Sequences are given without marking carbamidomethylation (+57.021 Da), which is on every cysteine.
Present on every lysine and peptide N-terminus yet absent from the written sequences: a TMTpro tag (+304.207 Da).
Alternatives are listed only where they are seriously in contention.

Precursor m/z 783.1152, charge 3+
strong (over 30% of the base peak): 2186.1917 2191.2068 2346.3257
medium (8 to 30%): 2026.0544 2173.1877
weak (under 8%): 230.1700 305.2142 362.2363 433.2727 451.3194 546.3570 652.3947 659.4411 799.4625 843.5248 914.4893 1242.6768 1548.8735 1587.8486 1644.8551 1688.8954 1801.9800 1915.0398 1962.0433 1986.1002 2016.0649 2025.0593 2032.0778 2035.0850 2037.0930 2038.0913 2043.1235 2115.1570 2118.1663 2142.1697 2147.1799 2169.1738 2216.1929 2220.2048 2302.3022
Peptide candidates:
- GAILTTMLATRN(deam)FSGGK: 0.90
Calculated mass: 2346.3226 Da; Matched intensity: 13%; Cleavages seen: 10 of 16; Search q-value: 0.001; Protein: Calcium/calmodulin-dependent protein kinase type II subunit alpha (Camk2a, P11275); Residues: 301-317; Taxon: Rattus norvegicus; Measured neutral mass: 2346.324 Da
Fragment ions:
* 305.2142 = tag ion
* 362.2363 = b1
* 433.2727 = b2
* 451.3194 = y1
* 546.3570 = b3
* 652.3947 = y4
* 659.4411 = b4
* 799.4625 = y5
* 843.5248 = b6-H2O
* 914.4893 = y6
* 1242.6768 = y9
* 1548.8735 = b12
* 1587.8486 = y12
* 1688.8954 = y13
* 1801.9800 = y14
* 1986.1002 = y16

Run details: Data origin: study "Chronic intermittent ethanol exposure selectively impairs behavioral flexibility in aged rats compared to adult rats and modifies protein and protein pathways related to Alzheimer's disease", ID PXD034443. Sample from Rattus norvegicus. Conditions of this sample: material: hippocampus; time: young adult (8 weeks old at start); tmt mix: ethanol gavage and water gavage rats; fraction: 24. Proteolysis was carried out with trypsin. The instrument used was Q Exactive HF.